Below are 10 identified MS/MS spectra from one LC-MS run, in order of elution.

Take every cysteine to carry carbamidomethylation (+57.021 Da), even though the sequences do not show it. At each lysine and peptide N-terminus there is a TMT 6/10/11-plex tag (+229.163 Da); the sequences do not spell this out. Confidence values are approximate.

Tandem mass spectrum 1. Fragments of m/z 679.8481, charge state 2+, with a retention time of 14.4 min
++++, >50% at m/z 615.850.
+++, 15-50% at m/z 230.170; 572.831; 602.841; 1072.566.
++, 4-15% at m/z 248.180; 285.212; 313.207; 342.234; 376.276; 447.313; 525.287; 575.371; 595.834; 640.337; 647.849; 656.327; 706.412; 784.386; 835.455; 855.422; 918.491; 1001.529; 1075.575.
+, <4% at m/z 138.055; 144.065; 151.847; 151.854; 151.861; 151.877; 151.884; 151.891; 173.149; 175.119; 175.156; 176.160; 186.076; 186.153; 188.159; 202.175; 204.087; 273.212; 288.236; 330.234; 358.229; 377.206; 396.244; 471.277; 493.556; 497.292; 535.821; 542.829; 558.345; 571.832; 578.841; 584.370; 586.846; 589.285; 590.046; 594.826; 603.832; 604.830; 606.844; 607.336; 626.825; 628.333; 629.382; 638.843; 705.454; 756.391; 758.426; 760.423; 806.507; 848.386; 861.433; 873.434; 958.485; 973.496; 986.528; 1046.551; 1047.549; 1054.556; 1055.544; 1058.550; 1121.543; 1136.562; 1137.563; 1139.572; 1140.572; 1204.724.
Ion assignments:
- 376.276: y(1)
- 447.313: y(2)
- 575.371: y(3)
- 706.412: y(4)
- 835.455: y(5)
- 377.206: b(1)
- 558.345: y(3)-NH3
- 918.491: y(6)-CH4SO
- 589.285: b(3)-CH4SO
- 848.386: b(5)-CH4SO
- 647.849: p-CH4SO++
- 230.170: intact tag
Peptide: M(ox)M(ox)EMQAK
Confidence in the match: 0.90
Modifications: oxidation on M1 and oxidation on M2
Precursor error: +0.5 ppm

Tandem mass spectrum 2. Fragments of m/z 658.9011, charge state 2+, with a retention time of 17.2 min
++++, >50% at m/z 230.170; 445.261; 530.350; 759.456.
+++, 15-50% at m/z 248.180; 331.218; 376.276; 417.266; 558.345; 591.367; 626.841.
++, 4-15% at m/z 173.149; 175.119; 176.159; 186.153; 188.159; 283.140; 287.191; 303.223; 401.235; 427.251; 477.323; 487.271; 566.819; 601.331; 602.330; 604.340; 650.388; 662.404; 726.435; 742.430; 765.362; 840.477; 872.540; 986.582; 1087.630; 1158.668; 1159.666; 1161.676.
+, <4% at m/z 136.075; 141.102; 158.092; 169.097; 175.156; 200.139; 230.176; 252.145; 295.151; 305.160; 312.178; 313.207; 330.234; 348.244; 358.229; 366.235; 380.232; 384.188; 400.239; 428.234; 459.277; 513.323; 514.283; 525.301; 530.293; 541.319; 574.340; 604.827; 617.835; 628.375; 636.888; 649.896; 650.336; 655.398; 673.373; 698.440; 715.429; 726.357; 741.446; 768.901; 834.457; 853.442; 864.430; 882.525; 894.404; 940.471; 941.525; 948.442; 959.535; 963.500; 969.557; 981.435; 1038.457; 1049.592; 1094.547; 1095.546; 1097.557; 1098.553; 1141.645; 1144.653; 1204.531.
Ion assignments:
- 376.276: y(1)
- 477.323: y(2)
- 591.367: y(3)
- 662.404: y(4)
- 759.456: y(5)
- 380.232: y(5)++
- 872.540: y(6)
- 986.582: y(7)
- 331.218: b(1)
- 445.261: b(2)
- 558.345: b(3)
- 655.398: b(4)
- 726.435: b(5)
- 840.477: b(6)
- 941.525: b(7)
- 574.340: y(3)-NH3
- 741.446: y(5)-H2O
- 742.430: y(5)-NH3
- 969.557: y(7)-NH3
- 427.251: b(2)-H2O
- 428.234: b(2)-NH3
- 541.319: b(3)-NH3
- 303.223: a(1)
- 417.266: a(2)
- 530.350: a(3)
- 698.440: a(5)
- 649.896: p-H2O++
- 650.388: p-NH3++
- 141.102: internal PA-CO
- 169.097: internal PA
- 283.140: internal PAN
- 384.188: internal PANT
- 230.170: intact tag
Peptide: TNIPANTK
Confidence in the match: 0.99
Modifications: only the fixed ones
Precursor error: +0.8 ppm

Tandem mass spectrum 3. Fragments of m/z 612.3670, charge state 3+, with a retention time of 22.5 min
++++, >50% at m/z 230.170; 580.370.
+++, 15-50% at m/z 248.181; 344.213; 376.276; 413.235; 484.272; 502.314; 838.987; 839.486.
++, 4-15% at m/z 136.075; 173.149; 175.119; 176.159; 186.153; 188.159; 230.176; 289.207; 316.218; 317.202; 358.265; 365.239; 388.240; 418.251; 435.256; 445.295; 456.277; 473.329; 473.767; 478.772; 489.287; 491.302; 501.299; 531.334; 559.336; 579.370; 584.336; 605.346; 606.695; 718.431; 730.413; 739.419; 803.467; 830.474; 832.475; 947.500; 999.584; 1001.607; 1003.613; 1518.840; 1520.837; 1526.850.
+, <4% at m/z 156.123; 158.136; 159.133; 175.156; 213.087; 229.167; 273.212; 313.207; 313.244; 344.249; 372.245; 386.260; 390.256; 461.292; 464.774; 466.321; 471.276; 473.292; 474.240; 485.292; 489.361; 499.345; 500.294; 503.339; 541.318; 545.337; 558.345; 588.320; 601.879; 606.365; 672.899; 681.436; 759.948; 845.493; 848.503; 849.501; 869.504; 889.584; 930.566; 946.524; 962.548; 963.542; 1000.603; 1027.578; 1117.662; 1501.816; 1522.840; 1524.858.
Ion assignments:
- 376.276: y(1)
- 491.302: y(2)
- 605.346: y(3)
- 718.431: y(4)
- 832.475: y(5)
- 947.500: y(6)
- 759.948: y(9)++
- 317.202: b(1)
- 418.251: b(2)
- 531.334: b(3)
- 1003.613: b(5)
- 502.314: b(5)++
- 1117.662: b(6)
- 559.336: b(6)++
- 672.899: b(8)++
- 730.413: b(9)++
- 358.265: y(1)-H2O
- 473.292: y(2)-H2O
- 588.320: y(3)-NH3
- 289.207: a(1)
- 390.256: a(2)
- 503.339: a(3)
- 606.365: p-H2O+++
- 606.695: p-NH3+++
- 230.170: intact tag
Peptide: STIKDNINDK
Confidence in the match: 0.99
Modifications: only the fixed ones
Precursor error: +1.3 ppm

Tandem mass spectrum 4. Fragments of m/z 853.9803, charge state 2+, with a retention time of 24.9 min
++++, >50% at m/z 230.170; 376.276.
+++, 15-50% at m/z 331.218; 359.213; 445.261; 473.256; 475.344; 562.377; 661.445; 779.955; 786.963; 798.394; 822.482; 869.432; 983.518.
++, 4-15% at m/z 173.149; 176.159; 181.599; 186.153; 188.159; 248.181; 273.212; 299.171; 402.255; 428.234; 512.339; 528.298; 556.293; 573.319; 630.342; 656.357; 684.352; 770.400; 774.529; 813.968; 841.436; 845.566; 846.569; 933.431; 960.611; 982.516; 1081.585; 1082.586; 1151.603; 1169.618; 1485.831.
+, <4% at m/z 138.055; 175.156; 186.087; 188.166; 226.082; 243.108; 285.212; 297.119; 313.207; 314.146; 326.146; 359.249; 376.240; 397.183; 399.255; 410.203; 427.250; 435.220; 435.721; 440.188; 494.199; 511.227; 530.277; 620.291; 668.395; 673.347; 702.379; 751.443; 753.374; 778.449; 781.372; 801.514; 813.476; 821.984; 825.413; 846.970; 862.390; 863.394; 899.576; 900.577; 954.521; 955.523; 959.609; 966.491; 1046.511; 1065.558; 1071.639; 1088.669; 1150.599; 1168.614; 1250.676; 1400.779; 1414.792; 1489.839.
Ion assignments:
- 376.276: y(1)
- 475.344: y(2)
- 562.377: y(3)
- 661.445: y(4)
- 774.529: y(5)
- 845.566: y(6)
- 959.609: y(7)
- 359.213: b(1)
- 473.256: b(2)
- 620.291: b(3)
- 862.390: b(5)
- 933.431: b(6)
- 1046.511: b(7)
- 359.249: y(1)-NH3
- 556.293: b(3)-CH4SO
- 684.352: b(4)-CH4SO
- 798.394: b(5)-CH4SO
- 869.432: b(6)-CH4SO
- 982.516: b(7)-CH4SO
- 1081.585: b(8)-CH4SO
- 1168.614: b(9)-CH4SO
- 331.218: a(1)
- 445.261: a(2)
- 821.984: p-CH4SO++
- 299.171: internal NAI
- 314.146: internal QNA
- 230.170: intact tag
- 863.394: b(5) iso1
- 1169.618: b(9)-CH4SO iso1
Peptide: ENM(ox)QNAIVSVK
Confidence in the match: 0.99
Modifications: oxidation on M3
Precursor error: +1.3 ppm

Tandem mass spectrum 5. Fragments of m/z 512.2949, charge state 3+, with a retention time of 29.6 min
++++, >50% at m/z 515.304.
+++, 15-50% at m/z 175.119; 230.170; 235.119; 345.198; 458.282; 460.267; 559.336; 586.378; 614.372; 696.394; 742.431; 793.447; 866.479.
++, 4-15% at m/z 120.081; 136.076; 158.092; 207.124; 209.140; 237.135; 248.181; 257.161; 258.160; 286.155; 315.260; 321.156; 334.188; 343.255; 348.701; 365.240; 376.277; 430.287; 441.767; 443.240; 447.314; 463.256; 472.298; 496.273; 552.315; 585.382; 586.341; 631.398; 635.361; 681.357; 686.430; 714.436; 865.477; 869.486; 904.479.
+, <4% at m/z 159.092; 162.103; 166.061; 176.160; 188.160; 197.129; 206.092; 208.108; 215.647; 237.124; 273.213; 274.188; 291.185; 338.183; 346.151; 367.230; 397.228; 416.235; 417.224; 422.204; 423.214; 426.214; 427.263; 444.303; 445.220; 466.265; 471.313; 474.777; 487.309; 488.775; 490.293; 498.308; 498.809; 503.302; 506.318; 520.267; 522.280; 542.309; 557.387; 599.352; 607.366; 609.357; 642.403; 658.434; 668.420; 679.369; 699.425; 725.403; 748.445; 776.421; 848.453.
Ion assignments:
- 175.119: y(1)
- 274.188: y(2)
- 460.267: y(3)
- 559.336: y(4)
- 696.394: y(5)
- 348.701: y(5)++
- 793.447: y(6)
- 397.228: y(6)++
- 345.198: b(1)
- 458.282: b(2)
- 515.304: b(3)
- 614.372: b(4)
- 742.431: b(5)
- 488.775: b(7)++
- 158.092: y(1)-NH3
- 257.161: y(2)-NH3
- 443.240: y(3)-NH3
- 542.309: y(4)-NH3
- 679.369: y(5)-NH3
- 776.421: y(6)-NH3
- 904.479: y(7)-NH3
- 725.403: b(5)-NH3
- 430.287: a(2)
- 487.309: a(3)
- 586.378: a(4)
- 714.436: a(5)
- 207.124: internal PH-CO
- 209.140: internal HV-CO
- 235.119: internal PH
- 237.135: internal HV
- 258.160: internal VW-CO
- 286.155: internal VW
- 334.188: internal PHV
- 423.214: internal HVW
- 520.267: internal PHVW
- 522.280: internal HVWV
- 159.092: W immonium
- 230.170: intact tag
Peptide: DIGVQPHVWVR
Confidence in the match: 0.99
Modifications: only the fixed ones
Precursor error: +0.6 ppm

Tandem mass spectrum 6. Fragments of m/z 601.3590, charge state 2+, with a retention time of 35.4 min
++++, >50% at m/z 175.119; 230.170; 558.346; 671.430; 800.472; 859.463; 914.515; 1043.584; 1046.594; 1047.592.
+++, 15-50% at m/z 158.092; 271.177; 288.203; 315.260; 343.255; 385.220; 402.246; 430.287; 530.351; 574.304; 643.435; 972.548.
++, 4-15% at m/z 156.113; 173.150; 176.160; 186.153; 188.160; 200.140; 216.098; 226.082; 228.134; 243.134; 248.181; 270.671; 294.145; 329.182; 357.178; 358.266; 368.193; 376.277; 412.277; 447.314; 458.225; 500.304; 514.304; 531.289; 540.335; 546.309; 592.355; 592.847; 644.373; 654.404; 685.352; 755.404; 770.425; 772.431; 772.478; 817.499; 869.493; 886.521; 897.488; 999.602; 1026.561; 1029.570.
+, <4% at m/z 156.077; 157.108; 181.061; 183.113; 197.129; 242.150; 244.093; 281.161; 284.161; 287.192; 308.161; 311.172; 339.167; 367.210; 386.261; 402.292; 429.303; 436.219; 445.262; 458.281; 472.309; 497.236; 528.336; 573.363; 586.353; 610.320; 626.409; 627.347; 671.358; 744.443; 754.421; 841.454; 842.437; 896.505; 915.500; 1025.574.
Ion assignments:
- 175.119: y(1)
- 288.203: y(2)
- 402.246: y(3)
- 531.289: y(4)
- 644.373: y(5)
- 772.431: y(6)
- 859.463: y(7)
- 343.255: b(1)
- 430.287: b(2)
- 558.346: b(3)
- 671.430: b(4)
- 800.472: b(5)
- 914.515: b(6)
- 157.108: y(1)-H2O
- 158.092: y(1)-NH3
- 271.177: y(2)-NH3
- 385.220: y(3)-NH3
- 627.347: y(5)-NH3
- 754.421: y(6)-H2O
- 755.404: y(6)-NH3
- 841.454: y(7)-H2O
- 842.437: y(7)-NH3
- 412.277: b(2)-H2O
- 540.335: b(3)-H2O
- 654.404: b(4)-NH3
- 896.505: b(6)-H2O
- 897.488: b(6)-NH3
- 315.260: a(1)
- 402.292: a(2)
- 530.351: a(3)
- 643.435: a(4)
- 772.478: a(5)
- 886.521: a(6)
- 592.355: p-H2O++
- 592.847: p-NH3++
- 200.140: internal NL-CO
- 216.098: internal SQ
- 226.082: internal EN-H2O
- 228.134: internal NL
- 242.150: internal QL
- 243.134: internal LE
- 244.093: internal EN
- 311.172: internal SQL-H2O
- 329.182: internal SQL
- 339.167: internal LEN-H2O
- 357.178: internal LEN
- 458.225: internal SQLE
- 230.170: intact tag
Peptide: LSQLENLR
Confidence in the match: 0.99
Modifications: only the fixed ones
Precursor error: +0.4 ppm

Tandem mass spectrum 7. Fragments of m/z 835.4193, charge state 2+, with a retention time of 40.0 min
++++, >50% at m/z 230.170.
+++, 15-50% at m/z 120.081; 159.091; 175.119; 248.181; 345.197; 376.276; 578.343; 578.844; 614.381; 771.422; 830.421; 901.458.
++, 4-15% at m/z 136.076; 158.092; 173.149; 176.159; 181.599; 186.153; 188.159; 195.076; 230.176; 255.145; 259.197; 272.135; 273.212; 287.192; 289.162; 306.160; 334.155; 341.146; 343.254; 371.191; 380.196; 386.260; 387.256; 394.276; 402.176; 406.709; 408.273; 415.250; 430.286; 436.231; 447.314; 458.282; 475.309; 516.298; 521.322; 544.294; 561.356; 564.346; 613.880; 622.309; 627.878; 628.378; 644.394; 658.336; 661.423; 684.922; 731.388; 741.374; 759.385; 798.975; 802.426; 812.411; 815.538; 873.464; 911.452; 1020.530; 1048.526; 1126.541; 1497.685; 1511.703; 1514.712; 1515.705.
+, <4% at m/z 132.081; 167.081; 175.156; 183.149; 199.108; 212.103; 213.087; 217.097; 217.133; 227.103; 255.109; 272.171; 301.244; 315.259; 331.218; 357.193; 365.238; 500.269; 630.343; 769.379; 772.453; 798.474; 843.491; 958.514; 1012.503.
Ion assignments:
- 175.119: y(1)
- 289.162: y(2)
- 436.231: y(3)
- 622.309: y(4)
- 769.379: y(5)
- 911.452: y(7)
- 1012.503: y(8)
- 1126.541: y(9)
- 287.192: b(1)
- 415.250: b(2)
- 544.294: b(3)
- 658.336: b(4)
- 759.385: b(5)
- 830.421: b(6)
- 901.458: b(7)
- 1048.526: b(8)
- 158.092: y(1)-NH3
- 272.135: y(2)-NH3
- 741.374: b(5)-H2O
- 812.411: b(6)-H2O
- 259.197: a(1)
- 387.256: a(2)
- 516.298: a(3)
- 630.343: a(4)
- 731.388: a(5)
- 802.426: a(6)
- 873.464: a(7)
- 1020.530: a(8)
- 120.081: F immonium
- 159.091: W immonium
- 230.170: intact tag
Peptide: GQENTAAFWFNR
Confidence in the match: 0.99
Modifications: only the fixed ones
Precursor error: +1.7 ppm

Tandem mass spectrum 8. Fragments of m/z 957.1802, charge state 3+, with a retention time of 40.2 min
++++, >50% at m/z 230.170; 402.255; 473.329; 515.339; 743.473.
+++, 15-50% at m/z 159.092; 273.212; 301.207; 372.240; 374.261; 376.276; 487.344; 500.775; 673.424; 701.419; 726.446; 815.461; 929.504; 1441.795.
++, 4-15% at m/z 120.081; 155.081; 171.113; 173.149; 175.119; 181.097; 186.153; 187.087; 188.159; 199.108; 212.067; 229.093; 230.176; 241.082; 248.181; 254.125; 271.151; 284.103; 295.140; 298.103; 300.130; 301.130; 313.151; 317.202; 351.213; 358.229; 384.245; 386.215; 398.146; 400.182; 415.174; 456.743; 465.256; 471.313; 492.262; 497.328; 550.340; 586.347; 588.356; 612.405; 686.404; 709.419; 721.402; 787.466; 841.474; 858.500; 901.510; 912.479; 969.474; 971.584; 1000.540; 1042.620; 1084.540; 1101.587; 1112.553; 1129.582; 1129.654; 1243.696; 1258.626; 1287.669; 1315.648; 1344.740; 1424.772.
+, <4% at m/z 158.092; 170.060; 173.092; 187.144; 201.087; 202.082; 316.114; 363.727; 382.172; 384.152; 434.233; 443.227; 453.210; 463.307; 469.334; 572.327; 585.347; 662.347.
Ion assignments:
- 376.276: y(1)
- 473.329: y(2)
- 743.473: y(4)
- 372.240: y(4)++
- 858.500: y(5)
- 971.584: y(6)
- 1042.620: y(7)
- 1129.654: y(8)
- 1243.696: y(9)
- 1344.740: y(10)
- 1441.795: y(11)
- 721.402: y(11)++
- 301.207: b(1)
- 402.255: b(2)
- 515.339: b(3)
- 701.419: b(4)
- 815.461: b(5)
- 929.504: b(6)
- 1000.540: b(7)
- 1129.582: b(8)
- 1258.626: b(9)
- 1315.648: b(10)
- 612.405: y(3)-NH3
- 726.446: y(4)-NH3
- 363.727: y(4)-NH3++
- 841.474: y(5)-NH3
- 1424.772: y(11)-NH3
- 384.245: b(2)-H2O
- 497.328: b(3)-H2O
- 912.479: b(6)-NH3
- 1112.553: b(8)-NH3
- 273.212: a(1)
- 374.261: a(2)
- 487.344: a(3)
- 673.424: a(4)
- 787.466: a(5)
- 901.510: a(6)
- 1101.587: a(8)
- 171.113: internal GL
- 173.092: internal AE-CO
- 181.097: internal PT-H2O
- 199.108: internal PT
- 201.087: internal AE
- 202.082: internal NS
- 229.093: internal NN
- 271.151: internal NR
- 295.140: internal PTN-H2O
- 298.103: internal EEG-H2O
- 300.130: internal NNA
- 301.130: internal WN
- 313.151: internal PTN
- 316.114: internal EEG
- 400.182: internal PTNS
- 415.174: internal WNN
- 159.092: W immonium
- 230.170: intact tag
Peptide: ATLWNNAEEGLPTNSALDNRPK
Confidence in the match: 0.99
Modifications: only the fixed ones
Precursor error: +1.8 ppm

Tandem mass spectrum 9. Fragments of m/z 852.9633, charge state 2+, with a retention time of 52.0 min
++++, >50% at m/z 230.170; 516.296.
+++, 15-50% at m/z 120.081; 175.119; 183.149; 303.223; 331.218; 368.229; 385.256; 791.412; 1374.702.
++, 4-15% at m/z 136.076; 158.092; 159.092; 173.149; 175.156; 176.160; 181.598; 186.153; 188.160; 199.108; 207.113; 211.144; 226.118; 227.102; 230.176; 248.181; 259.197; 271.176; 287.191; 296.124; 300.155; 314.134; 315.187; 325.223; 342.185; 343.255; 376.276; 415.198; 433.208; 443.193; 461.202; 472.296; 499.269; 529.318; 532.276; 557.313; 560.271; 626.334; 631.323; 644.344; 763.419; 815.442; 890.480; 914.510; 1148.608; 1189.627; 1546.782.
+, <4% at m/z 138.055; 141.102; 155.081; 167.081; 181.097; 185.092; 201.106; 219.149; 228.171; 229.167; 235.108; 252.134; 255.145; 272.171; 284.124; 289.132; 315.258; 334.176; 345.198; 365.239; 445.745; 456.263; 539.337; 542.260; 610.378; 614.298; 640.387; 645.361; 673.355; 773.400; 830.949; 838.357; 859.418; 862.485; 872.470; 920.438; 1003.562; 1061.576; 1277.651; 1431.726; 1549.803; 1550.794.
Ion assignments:
- 175.119: y(1)
- 385.256: y(3)
- 516.296: y(4)
- 631.323: y(5)
- 815.442: y(7)
- 914.510: y(8)
- 1061.576: y(9)
- 1148.608: y(10)
- 1277.651: y(11)
- 1374.702: y(12)
- 331.218: b(1)
- 557.313: b(3)
- 644.344: b(4)
- 791.412: b(5)
- 890.480: b(6)
- 1003.562: b(7)
- 1189.627: b(9)
- 158.092: y(1)-NH3
- 271.176: y(2)-NH3
- 368.229: y(3)-NH3
- 499.269: y(4)-NH3
- 614.298: y(5)-NH3
- 626.334: b(4)-H2O
- 773.400: b(5)-H2O
- 872.470: b(6)-H2O
- 303.223: a(1)
- 529.318: a(3)
- 763.419: a(5)
- 862.485: a(6)
- 183.149: internal PI-CO
- 199.108: internal PE-CO
- 207.113: internal SF-CO
- 211.144: internal PI
- 227.102: internal PE
- 235.108: internal SF
- 296.124: internal PES-H2O
- 300.155: internal LAD
- 314.134: internal PES
- 334.176: internal SFV
- 342.185: internal MPI
- 461.202: internal PESF
- 560.271: internal PESFV
- 673.355: internal PESFVL
- 120.081: F immonium
- 230.170: intact tag
Peptide: TPESFVLADMPIR
Confidence in the match: 0.99
Modifications: only the fixed ones
Precursor error: +0.1 ppm

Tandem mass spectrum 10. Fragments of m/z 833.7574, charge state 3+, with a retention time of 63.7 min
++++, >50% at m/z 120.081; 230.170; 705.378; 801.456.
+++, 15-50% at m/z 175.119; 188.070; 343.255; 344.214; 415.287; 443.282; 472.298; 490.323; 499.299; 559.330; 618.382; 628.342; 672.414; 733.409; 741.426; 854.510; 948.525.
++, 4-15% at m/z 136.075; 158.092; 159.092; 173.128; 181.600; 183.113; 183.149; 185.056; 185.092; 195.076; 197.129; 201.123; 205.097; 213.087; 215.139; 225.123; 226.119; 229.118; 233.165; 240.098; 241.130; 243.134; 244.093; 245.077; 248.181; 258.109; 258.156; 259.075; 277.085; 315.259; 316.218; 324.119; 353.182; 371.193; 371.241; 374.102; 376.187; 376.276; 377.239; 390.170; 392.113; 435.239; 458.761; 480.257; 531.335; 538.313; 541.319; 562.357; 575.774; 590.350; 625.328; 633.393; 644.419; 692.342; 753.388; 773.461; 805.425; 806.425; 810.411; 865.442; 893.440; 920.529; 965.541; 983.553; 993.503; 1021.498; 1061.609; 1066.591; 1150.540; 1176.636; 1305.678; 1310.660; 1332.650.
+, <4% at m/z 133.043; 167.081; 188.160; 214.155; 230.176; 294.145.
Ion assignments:
- 175.119: y(1)
- 435.239: y(3)
- 692.342: y(5)
- 805.425: y(6)
- 343.255: b(1)
- 472.298: b(2)
- 559.330: b(3)
- 672.414: b(4)
- 801.456: b(5)
- 948.525: b(6)
- 1061.609: b(7)
- 1176.636: b(8)
- 1305.678: b(9)
- 158.092: y(1)-NH3
- 258.156: y(2)-CH4SO
- 371.241: y(3)-CH4SO
- 499.299: y(4)-CH4SO
- 628.342: y(5)-CH4SO
- 741.426: y(6)-CH4SO
- 854.510: y(7)-CH4SO
- 983.553: y(8)-CH4SO
- 541.319: b(3)-H2O
- 315.259: a(1)
- 531.335: a(3)
- 644.419: a(4)
- 773.461: a(5)
- 920.529: a(6)
- 353.182: internal LEQ-H2O
- 371.193: internal LEQ
- 374.102: internal DEM(ox)-H2O
- 376.187: internal FLD
- 390.170: internal M(ox)EL
- 392.113: internal DEM(ox)
- 120.081: F immonium
- 230.170: intact tag
Peptide: IESLEFLDEM(ox)ELLEQLM(ox)R
Confidence in the match: 0.99
Modifications: oxidation on M10 and oxidation on M17
Precursor error: +0.7 ppm

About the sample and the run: Sample source (organism): Rattus norvegicus. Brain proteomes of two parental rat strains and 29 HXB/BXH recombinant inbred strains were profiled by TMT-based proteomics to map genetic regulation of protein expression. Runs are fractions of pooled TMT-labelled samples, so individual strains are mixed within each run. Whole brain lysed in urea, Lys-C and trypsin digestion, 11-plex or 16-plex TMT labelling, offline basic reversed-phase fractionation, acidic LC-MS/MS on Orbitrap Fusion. Recorded for this sample: material: whole brain. The digest was prepared with trypsin. Setup: Orbitrap Fusion, HCD.